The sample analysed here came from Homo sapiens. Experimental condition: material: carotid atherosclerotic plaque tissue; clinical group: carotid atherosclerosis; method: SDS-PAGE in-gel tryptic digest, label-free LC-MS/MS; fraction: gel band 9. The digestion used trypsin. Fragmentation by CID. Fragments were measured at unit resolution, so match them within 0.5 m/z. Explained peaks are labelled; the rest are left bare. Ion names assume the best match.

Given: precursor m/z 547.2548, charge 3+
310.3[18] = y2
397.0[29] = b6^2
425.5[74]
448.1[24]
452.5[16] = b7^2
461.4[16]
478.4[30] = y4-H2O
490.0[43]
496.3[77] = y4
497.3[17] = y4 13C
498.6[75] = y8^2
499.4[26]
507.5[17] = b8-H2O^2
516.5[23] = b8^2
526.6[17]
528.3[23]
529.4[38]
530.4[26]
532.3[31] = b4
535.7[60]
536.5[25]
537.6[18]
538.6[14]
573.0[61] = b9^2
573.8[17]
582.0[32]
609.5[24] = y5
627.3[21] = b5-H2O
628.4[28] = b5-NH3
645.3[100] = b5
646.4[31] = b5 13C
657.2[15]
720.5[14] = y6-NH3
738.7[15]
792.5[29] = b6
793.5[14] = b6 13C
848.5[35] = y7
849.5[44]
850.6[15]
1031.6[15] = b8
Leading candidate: QNC(+57.02)ELFE(-18.01)QLGEYK
Reliability: high, 90%
PTMs: carbamidomethylation on C3 and dehydration on E7; Chemical formula: C72H106N18O24S; Calculated monoisotopic mass: 1638.7348 Da; Error: +4.7 ppm; Explained intensity: 57%; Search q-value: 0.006; Protein: Albumin (ALB, P02768); Residues: 414-426